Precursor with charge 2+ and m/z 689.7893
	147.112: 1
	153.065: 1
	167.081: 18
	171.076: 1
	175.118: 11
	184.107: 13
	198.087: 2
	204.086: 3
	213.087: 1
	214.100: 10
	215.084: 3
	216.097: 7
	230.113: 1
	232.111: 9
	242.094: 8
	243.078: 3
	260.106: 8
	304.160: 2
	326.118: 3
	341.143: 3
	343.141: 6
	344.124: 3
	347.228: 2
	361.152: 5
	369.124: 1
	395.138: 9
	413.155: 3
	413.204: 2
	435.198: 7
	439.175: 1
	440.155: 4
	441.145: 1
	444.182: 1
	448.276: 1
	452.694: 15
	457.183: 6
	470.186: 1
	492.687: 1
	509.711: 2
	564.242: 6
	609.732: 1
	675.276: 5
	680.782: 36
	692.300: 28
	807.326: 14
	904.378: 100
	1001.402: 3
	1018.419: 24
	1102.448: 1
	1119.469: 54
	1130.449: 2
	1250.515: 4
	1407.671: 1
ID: QMTNPDQEMER [99%]
Modified residues: none
Elemental formula: C53H87N17O22S2
Theoretical neutral mass: 1377.5653 Da
Mass error: -0.9 ppm
Matched intensity: 82%
Observed mass: 1377.564 Da
Order not shown by the fragments: none
Labelled peaks: y1 at 175.118, internal TN-18 at 198.087, internal PD at 213.087, internal TN at 216.097, a2 at 232.111, b2-18 at 242.094, b2-17 at 243.078, b2 at 260.106, y2 at 304.160, internal PDQ at 341.143, b3-18 at 343.141, b3-17 at 344.124, b3 at 361.152, y3 at 435.198, y7-17^2 at 444.182, y7^2 at 452.694, b4-18 at 457.183, internal PDQE at 470.186, y8^2 at 509.711, y4 at 564.242, y5-17 at 675.276, p-18^2 at 680.782, y5 at 692.300, y6 at 807.326, y7 at 904.378, y8-17 at 1001.402, y8 at 1018.419, y9-17 at 1102.448, y9 at 1119.469, y10 at 1250.515

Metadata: Organism of origin: Arabidopsis thaliana. The protein sample was treated with trypsin for digestion.